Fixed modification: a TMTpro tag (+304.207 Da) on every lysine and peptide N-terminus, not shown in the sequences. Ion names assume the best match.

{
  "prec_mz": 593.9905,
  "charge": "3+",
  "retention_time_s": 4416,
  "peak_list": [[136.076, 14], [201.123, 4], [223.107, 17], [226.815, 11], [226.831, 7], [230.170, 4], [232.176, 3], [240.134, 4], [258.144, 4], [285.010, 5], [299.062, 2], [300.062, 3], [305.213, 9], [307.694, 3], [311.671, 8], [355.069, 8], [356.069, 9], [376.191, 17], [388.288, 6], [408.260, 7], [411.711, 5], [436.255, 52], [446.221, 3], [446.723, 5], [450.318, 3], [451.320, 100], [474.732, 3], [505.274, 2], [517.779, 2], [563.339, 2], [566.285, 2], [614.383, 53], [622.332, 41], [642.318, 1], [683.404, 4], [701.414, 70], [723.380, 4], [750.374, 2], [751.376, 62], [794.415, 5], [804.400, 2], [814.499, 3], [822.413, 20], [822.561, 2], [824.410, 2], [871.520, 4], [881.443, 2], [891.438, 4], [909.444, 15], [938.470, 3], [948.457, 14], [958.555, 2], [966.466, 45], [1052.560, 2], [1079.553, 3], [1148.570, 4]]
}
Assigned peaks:
y(1)	451.320
y(2)	614.383
y(2)++	307.694
y(3)	701.414
y(4)	814.499
y(5)	871.520
y(6)	958.555
b(1)	436.255
b(2)	622.332
b(3)	751.376
b(4)	822.413
b(5)	909.444
b(6)	966.466
b(7)	1079.553
y(3)-H2O	683.404
b(4)-H2O	804.400
b(5)-H2O	891.438
b(6)-H2O	948.457
b(8)-H2O	1148.570
a(1)	408.260
a(3)	723.380
a(4)	794.415
a(6)	938.470
int. LS	201.123
int. SGL-H2O	240.134
int. SGL	258.144
Imm-Y	136.076
intact tag	305.213
Proposed peptide: MWEASGLSYK - 0.99
Mods: only the fixed ones | Precursor error: -1.4 ppm | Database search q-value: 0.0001 | From protein: D-alanine--D-alanine ligase (ddl, Q6MQ94) | Protein positions: 330-339 | Taxon: Bdellovibrio bacteriovorus | Residues whose order the peaks leave open: none

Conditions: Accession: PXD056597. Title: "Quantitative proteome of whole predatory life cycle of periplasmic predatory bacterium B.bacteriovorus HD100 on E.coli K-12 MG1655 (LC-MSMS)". Organism of origin: Bdellovibrio bacteriovorus HD100. Sample details: strain: HD100 and K-12 MG1655; material: cell pellet; genotype: wild type; medium: Ca/HEPES buffer. Enzymatic digestion was performed using trypsin. Measurements were performed with Orbitrap Fusion Lumos as the instrument.